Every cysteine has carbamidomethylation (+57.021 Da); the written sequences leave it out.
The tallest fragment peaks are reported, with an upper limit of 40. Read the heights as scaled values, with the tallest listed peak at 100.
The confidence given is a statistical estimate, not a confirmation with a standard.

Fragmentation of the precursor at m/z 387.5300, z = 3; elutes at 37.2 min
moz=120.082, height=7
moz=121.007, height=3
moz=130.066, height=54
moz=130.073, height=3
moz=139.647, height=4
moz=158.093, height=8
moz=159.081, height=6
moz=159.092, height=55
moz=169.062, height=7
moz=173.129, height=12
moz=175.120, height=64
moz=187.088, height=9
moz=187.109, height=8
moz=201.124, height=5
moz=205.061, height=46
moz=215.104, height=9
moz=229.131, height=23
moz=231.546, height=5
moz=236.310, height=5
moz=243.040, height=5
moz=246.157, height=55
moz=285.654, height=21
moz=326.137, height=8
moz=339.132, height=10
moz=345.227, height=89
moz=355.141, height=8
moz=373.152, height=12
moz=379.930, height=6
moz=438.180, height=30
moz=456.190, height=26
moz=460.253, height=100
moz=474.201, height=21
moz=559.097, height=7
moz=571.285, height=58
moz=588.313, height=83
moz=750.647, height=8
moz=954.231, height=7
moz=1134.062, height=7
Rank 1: EGWTVQDVAR
Certainty: near certain
Calculated monoisotopic mass: 1159.5622 Da
Error: +5.1 ppm
Protein: Paraneoplastic antigen Ma1 (PNMA1, Q8ND90)
Protein's organism: Homo sapiens
Fragment matches: 158.093 (y1-NH3) | 159.092 (Imm-W) | 169.062 (b2-H2O) | 173.129 (int TV-CO) | 175.120 (y1) | 187.109 (int DV-CO) | 201.124 (int TV) | 215.104 (int DV) | 229.131 (y2-NH3) | 246.157 (y2) | 285.654 (y5-H2O++) | 345.227 (y3) | 355.141 (b3-H2O) | 373.152 (b3) | 456.190 (b4-H2O) | 460.253 (y4) | 474.201 (b4) | 571.285 (y5-NH3) | 588.313 (y5)

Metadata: Sample organism: Homo sapiens. The proteins were cleaved with trypsin. Fragmentation: HCD.